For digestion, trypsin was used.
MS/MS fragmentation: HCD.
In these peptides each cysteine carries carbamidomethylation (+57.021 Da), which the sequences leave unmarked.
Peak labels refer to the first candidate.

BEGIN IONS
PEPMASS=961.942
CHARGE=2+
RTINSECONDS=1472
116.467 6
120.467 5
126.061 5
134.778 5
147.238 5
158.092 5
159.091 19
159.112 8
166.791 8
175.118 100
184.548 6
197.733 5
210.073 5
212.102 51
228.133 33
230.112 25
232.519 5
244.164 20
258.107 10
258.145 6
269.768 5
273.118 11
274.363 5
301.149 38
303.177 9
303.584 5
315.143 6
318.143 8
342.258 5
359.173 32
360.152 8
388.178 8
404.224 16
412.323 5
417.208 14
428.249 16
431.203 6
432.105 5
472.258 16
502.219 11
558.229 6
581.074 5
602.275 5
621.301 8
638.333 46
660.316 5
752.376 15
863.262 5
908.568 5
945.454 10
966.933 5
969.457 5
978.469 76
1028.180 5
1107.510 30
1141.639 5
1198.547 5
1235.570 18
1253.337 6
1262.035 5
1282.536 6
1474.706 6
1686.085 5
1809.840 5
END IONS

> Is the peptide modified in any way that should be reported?
Yes, the peptide is modified: carbamylation on the N-terminus.

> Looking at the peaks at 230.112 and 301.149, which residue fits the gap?
Here the gap is 71.037, a match for alanine (A) with its residue mass of 71.037.

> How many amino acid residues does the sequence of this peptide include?
Its length is 17 residues.

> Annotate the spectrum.
158.09 is y1-NH3, 159.09 is immonium W, 175.12 is y1, 212.10 is b2-H2O, 230.11 is b2, 258.11 is internal-QE, 258.15 is internal-VAS, 273.12 is internal-ASGG, 301.15 is b3, 303.18 is y2, 315.14 is internal-WQ, 388.18 is b4, 404.22 is y3, 502.22 is b6, 621.30 is y5-NH3, 638.33 is y5, 752.38 is y6, 978.47 is y8, 1107.51 is y9, 1235.57 is y10

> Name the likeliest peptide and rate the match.
[+43.0058]-SVASGGWQEPENPHTQR
How sure: 99%

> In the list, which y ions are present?
y1, y2, y3, y5, y6, y8, y9 and y10.

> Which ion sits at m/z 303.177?
m/z 303.177 is labelled y2, which refers to the last 2 residues (QR), charge 1+.

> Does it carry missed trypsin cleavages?
The peptide contains none.